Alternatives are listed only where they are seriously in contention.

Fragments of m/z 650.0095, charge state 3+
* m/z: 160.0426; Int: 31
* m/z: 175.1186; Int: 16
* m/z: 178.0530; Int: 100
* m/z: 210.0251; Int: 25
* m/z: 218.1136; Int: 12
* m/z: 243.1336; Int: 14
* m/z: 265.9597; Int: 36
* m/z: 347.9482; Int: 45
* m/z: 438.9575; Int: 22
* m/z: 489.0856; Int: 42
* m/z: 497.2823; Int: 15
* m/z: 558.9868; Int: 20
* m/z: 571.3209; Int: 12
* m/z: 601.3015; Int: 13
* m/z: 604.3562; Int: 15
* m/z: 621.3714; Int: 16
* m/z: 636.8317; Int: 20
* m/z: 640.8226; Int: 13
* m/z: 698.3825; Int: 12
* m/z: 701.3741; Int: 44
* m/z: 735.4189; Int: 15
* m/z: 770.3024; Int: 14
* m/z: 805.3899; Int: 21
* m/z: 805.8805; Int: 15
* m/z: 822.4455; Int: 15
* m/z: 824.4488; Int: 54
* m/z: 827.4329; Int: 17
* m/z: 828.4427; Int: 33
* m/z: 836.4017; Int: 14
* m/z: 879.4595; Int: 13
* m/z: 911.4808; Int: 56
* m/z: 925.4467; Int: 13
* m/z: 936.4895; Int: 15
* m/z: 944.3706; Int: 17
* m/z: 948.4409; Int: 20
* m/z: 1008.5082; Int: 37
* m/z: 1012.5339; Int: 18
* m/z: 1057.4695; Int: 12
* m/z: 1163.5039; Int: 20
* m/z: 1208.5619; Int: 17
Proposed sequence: KPNPLANSNTSGYSELKK
P(correct): 90%
Molecular formula: C84H138N24O29
Theoretical neutral mass: 1947.0062 Da
Explained intensity: 20%
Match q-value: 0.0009
Protein match: E3 ubiquitin-protein ligase TRIP12 (Trip12, G5E870)
Protein positions: 832-849
Neutral mass: 1947.007 Da
Order taken from the database: K1-A6, G12-K18
Peaks accounted for: y8 (911.4808) | y7 (824.4488) | y9 (1012.5339) | b6 (621.3714) | b9 (936.4895) | b8 (822.4455) | b7 (735.4189)

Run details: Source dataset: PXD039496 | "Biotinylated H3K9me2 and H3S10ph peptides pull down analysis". Species of origin: Mus musculus. Digestion protease: trypsin. MS instrument: Orbitrap Fusion Lumos. These are deconvoluted peaks, so an ion of higher charge, the precursor included, can appear at its 1+ m/z.